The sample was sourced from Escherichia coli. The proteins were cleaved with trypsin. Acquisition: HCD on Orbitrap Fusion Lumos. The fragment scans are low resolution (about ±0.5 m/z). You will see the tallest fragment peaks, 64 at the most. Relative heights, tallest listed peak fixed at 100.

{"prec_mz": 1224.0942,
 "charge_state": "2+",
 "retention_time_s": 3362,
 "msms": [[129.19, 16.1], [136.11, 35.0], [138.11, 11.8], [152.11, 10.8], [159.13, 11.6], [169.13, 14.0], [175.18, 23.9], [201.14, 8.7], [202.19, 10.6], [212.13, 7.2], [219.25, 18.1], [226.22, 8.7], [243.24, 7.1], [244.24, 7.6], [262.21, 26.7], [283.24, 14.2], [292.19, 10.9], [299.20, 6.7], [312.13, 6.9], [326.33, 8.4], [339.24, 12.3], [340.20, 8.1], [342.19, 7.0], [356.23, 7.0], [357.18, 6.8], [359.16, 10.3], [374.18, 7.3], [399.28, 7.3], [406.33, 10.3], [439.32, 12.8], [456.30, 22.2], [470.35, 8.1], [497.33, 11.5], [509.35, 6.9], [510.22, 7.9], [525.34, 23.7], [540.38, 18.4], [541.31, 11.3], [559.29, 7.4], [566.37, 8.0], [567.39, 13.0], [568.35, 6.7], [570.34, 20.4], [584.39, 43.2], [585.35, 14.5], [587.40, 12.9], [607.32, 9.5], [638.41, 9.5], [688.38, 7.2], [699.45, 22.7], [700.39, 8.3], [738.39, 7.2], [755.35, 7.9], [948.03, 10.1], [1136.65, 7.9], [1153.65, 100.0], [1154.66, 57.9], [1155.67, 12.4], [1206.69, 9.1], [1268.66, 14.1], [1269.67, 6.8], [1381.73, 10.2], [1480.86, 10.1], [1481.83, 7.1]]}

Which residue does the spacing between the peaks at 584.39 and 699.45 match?
That is a gap of 115.06, so it matches aspartate (D) (residue mass 115.03).

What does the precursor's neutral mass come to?
It is 2446.174 Da, since (m/z − 1.00728) × 2 gives that value.

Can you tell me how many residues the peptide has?
Number of residues: 21.

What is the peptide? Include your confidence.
{"AM[+15.9949]YQNMLVVIDPNQDDQPALR": "confident"}

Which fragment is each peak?
* 136.11 = immonium Y
* 175.18 = y1
* 201.14 = b2-H2O
* 219.25 = b2
* 342.19 = y3-NH3
* 359.16 = y3
* 439.32 = y4-NH3
* 456.30 = y4
* 510.22 = b4
* 566.37 = y5-H2O
* 567.39 = y5-NH3
* 584.39 = y5
* 585.35 = y5 isotope
* 607.32 = b5-NH3
* 699.45 = y6
* 700.39 = y6 isotope
* 738.39 = b6-NH3
* 755.35 = b6
* 1136.65 = y10-NH3
* 1153.65 = y10
* 1154.66 = y10 isotope
* 1268.66 = y11
* 1269.67 = y11 isotope
* 1381.73 = y12
* 1480.86 = y13
* 1481.83 = y13 isotope

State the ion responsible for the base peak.
m/z 1153.65 = y10; the last 10 residues (PNQDDQPALR), charge 1+.

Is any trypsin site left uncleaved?
None were missed.